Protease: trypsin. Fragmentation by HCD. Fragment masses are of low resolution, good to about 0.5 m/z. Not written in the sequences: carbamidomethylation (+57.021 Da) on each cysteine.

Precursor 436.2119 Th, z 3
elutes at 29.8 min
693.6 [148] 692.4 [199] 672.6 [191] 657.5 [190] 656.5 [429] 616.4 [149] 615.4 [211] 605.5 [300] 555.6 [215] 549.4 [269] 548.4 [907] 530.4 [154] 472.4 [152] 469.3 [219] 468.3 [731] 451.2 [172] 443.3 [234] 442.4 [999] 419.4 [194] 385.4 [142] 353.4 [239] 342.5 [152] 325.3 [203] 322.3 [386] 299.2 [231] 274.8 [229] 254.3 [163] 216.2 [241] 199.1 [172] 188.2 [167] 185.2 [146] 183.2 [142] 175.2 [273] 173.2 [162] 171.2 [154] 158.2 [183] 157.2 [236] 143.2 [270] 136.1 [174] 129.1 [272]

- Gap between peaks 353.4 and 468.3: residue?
  A difference of 114.9 is observed; it matches aspartate (D), residue mass 115.0.

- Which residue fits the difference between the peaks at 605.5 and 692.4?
  The observed gap, 86.9, agrees with the residue mass of serine (S), 87.0.

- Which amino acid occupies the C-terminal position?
  The residue is arginine (R).

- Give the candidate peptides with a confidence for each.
  RPVDM[Oxidation]SGPEFR
Confidence: near certain

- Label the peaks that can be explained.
  y1-H2O+ 157.2
y1+ 175.2
b2+ 254.3
y4++ 274.8
y2+ 322.3
a3+ 325.3
b3+ 353.4
y3+ 451.2
b4+ 468.3
b4+ iso1 469.3
y4-H2O+ 530.4
y4+ 548.4
y4+ iso1 549.4
y5+ 605.5
b5+ 615.4
y6+ 692.4